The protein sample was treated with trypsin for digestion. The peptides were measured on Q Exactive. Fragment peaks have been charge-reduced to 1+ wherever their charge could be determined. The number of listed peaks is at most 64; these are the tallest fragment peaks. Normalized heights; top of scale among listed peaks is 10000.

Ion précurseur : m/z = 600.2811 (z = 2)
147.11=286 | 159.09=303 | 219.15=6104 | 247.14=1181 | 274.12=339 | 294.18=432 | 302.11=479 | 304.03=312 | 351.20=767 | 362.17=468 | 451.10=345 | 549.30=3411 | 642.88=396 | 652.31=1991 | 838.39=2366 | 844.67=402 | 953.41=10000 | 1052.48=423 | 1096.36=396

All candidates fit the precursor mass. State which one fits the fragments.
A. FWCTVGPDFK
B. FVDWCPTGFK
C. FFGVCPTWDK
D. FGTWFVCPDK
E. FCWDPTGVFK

Answer: B
Count of matched b and y ions: 3 for A, 10 for B, 2 for C, 2 for D and 3 for E.

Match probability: 99%
Assigned peaks: 147.11 y1, 159.09 imm W, 219.15 a2, 247.14 b2, 274.12 int DW-CO, 294.18 y2, 302.11 int DW, 351.20 y3, 362.17 b3, 549.30 y5, 652.31 y6, 838.39 y7, 953.41 y8, 1052.48 y9